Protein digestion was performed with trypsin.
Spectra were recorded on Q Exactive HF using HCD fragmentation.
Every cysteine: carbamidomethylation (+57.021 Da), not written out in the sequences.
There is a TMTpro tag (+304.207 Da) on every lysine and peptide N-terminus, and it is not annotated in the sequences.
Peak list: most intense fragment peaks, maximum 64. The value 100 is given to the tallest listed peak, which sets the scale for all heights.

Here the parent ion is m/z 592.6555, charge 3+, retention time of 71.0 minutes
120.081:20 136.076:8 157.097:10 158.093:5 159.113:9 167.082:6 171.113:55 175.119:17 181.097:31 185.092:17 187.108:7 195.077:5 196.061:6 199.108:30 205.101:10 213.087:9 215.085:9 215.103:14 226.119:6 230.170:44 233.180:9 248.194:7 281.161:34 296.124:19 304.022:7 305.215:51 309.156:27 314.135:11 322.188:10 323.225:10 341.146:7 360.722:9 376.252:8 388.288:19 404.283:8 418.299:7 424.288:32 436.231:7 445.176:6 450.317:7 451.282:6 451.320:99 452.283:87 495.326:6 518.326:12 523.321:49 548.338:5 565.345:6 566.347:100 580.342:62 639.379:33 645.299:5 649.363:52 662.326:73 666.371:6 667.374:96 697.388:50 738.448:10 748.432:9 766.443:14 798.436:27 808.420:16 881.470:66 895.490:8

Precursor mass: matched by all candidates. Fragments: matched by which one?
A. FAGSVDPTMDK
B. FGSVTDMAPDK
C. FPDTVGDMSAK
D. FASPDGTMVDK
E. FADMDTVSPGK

The answer is FAGSVDPTMDK, option A. The counts of b and y ions that match are 11 for A, 3 for B, 2 for C, 4 for D and 3 for E.

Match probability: 0.99
Assignments: immonium F at 120.081, int SV-28 at 159.113, int PT-28 at 171.113, int PT-18 at 181.097, int DP-28 at 185.092, int SV at 187.108, int PT at 199.108, int DP at 213.087, int VD at 215.103, int DPT-18 at 296.124, whole tag at 305.215, int DPT at 314.135, a1 at 424.288, int DPTM at 445.176, y1 at 451.320, b1 at 452.283, a2 at 495.326, b2 at 523.321, y2-18 at 548.338, y2 at 566.347, b3 at 580.342, a4 at 639.379, b4-18 at 649.363, b4 at 667.374, y3 at 697.388, a5 at 738.448, b5-18 at 748.432, b5 at 766.443, y4 at 798.436, b6 at 881.470, y5 at 895.490